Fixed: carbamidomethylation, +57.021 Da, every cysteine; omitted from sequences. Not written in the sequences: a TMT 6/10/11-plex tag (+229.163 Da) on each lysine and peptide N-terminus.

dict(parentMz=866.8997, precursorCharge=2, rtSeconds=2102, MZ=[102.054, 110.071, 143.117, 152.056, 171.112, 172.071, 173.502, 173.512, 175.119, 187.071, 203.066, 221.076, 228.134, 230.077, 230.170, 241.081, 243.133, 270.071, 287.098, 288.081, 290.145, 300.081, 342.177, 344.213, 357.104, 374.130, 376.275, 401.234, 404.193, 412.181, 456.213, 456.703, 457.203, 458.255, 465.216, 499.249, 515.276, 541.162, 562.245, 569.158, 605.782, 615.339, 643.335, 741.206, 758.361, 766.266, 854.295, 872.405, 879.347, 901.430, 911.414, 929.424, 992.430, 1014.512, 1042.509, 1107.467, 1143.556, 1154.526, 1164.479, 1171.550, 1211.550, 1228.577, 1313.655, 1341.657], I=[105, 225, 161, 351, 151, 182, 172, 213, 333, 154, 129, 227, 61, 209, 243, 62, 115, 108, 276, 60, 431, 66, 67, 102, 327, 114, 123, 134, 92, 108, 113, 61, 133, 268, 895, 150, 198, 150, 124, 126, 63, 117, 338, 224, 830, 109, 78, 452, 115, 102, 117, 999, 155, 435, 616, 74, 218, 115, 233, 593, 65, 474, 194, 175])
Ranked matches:
1. GGGGGQDNGLEGLGNDS [99%]
PTMs: only the fixed ones | Calculated mass: 1731.7863 Da | Matched intensity: 62% | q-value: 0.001 | Source protein: U1 small nuclear ribonucleoprotein 70 kDa (SNRNP70, P08621) | Residues whose order the peaks leave open: G1-G2, G14-N15, D16-S17
Interpreted peaks: 102.05 is Imm-E; 143.12 is int(GL-CO); 171.11 is int(GL); 172.07 is int(NG); 187.07 is int(EG); 203.07 is y2-H2O; 221.08 is y2; 228.13 is int(GLG); 230.08 is int(DN); 230.17 is whole tag; 243.13 is int(LE); 287.10 is int(DNG); 342.18 is int(GLGN); 344.21 is b2; 374.13 is y4-H2O; 401.23 is b3; 458.26 is b4; 515.28 is b5; 562.25 is y6; 615.34 is a6; 643.34 is b6; 758.36 is b7; 872.41 is b8; 901.43 is a9; 911.41 is b9-H2O; 929.42 is b9; 1014.51 is a10; 1042.51 is b10; 1143.56 is a11; 1154.53 is b11-NH3; 1171.55 is b11; 1211.55 is b12-NH3; 1228.58 is b12; 1313.66 is a13; 1341.66 is b13

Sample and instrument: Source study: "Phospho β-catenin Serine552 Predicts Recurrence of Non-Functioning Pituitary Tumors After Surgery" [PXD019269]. organism=Homo sapiens. Experimental condition: material: pituitary tumour tissue; clinical group: non-functioning pituitary tumour; extract: TiO2 phosphopeptide enrichment; tmt channels: non-invasive/non-recurrent (126), invasive (127, 129), recurrent (130); fraction: bRPLC fraction 3. The peptides result from digestion with trypsin. The instrument in this experiment was LTQ Orbitrap; ions were fragmented by HCD.